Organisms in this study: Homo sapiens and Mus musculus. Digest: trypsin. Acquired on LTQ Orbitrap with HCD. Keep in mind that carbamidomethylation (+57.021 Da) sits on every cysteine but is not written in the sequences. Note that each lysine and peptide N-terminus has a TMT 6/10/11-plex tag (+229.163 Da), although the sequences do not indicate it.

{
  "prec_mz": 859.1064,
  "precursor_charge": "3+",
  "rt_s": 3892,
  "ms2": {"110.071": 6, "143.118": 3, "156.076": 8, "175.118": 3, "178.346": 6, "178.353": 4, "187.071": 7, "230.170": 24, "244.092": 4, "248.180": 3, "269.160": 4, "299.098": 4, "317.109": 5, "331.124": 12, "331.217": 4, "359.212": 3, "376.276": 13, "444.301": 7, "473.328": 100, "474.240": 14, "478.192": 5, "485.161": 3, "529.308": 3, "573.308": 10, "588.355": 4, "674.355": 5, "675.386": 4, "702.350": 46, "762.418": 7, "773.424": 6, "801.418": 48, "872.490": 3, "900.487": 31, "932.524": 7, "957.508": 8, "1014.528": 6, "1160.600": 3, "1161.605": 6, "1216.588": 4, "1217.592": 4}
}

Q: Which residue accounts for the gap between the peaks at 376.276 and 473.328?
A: gap=97.052; residue=proline (P); residue mass=97.053

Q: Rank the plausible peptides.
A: EDVEVVGGSDGEGAIGLSSDPK 0.99

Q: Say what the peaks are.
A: [(187.071, "int(GE)"), (230.170, "whole tag"), (244.092, "int(GEG)"), (317.109, "int(GGSD)"), (331.217, "a1"), (359.212, "b1"), (376.276, "y1"), (473.328, "y2"), (474.240, "b2"), (573.308, "b3"), (588.355, "y3"), (674.355, "a4"), (675.386, "y4"), (702.350, "b4"), (762.418, "y5"), (773.424, "a5"), (801.418, "b5"), (872.490, "a6"), (900.487, "b6"), (932.524, "y7"), (957.508, "b7"), (1014.528, "b8"), (1216.588, "b10"), (1217.592, "b10 isotope")]

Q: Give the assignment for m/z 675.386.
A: The m/z 675.386 peak is y4, meaning the last 4 residues (SDPK), charge 1+.